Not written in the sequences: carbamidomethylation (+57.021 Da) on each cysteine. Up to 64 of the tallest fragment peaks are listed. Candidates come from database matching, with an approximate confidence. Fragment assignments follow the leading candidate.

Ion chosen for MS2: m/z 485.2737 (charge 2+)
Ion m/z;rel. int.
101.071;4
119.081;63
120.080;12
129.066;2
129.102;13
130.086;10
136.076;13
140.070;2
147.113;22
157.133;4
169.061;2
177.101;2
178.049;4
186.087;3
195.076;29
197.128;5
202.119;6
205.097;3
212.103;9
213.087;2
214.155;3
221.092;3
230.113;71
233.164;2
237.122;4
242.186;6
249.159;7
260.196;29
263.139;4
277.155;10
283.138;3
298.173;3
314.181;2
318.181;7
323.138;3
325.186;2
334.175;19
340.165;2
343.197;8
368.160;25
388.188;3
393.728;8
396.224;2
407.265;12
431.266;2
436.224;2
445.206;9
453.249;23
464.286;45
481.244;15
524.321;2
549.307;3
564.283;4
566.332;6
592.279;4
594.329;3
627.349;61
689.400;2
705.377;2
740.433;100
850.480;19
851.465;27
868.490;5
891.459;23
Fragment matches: {"imm. Q": 101.071, "imm. F": 120.080, "y(1)-H2O+": 129.102, "y(1)-NH3+": 130.086, "imm. Y": 136.076, "y(1)+": 147.113, "internal GF-CO": 177.101, "a(2)+": 202.119, "internal GF": 205.097, "b(2)-H2O+": 212.103, "b(2)-NH3+": 213.087, "internal YG": 221.092, "b(2)+": 230.113, "y(2)-H2O+": 242.186, "internal LY-CO": 249.159, "y(2)+": 260.196, "internal LY": 277.155, "y(5)++": 314.181, "internal GFL": 318.181, "b(3)-H2O+": 325.186, "internal LYG": 334.175, "b(3)+": 343.197, "internal YGF": 368.160, "y(3)+": 407.265, "y(4)+": 464.286, "internal LYGF": 481.244, "y(5)+": 627.349, "y(6)+": 740.433, "y(7)-NH3+": 851.465, "y(7)+": 868.490}
Proposed peptide: TQLYGFLK 0.99
PTMs: none | Theoretical neutral mass: 968.5331 Da | Error: -0.3 ppm | Explained intensity: 69% | Observed mass: 968.533 Da | Order taken from the database: none

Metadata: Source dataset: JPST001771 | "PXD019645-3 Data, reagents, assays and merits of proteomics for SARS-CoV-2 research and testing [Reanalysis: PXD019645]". Sample conditions: material: cells. Cleaved with trypsin. Instrument: Orbitrap Fusion Lumos.